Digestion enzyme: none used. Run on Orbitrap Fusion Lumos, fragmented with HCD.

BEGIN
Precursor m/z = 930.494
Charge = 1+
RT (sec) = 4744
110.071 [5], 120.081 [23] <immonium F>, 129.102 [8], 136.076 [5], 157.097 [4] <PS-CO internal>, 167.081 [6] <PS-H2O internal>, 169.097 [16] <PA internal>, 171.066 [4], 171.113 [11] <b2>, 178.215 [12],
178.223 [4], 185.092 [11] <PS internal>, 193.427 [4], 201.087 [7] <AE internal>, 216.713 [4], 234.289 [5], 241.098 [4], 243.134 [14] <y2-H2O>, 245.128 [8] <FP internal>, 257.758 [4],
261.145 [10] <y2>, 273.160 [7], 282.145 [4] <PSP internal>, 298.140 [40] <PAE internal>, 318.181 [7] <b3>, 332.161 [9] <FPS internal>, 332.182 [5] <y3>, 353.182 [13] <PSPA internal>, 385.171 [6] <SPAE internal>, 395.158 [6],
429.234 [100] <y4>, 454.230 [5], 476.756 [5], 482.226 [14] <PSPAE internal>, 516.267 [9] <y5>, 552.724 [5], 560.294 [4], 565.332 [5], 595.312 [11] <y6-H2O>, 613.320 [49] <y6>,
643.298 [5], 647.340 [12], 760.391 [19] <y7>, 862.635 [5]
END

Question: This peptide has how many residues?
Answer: It contains 9 residues.

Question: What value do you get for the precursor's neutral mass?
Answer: 929.487 Da, calculated as (m/z − 1.00728) × 1.

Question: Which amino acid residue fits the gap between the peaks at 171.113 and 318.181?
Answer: The peaks are 147.068 apart, matching phenylalanine (F) with residue mass 147.068.

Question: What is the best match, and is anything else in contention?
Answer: VAFPSPAEL
Confidence: near certain

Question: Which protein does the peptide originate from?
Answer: Interferon regulatory factor 7 (IRF7, Q92985), residues 329 to 337.

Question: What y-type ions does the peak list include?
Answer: y2, y3, y4, y5, y6 and y7.

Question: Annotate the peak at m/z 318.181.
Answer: Identity of m/z 318.181: b3 - the first 3 residues (VAF), charge 1+.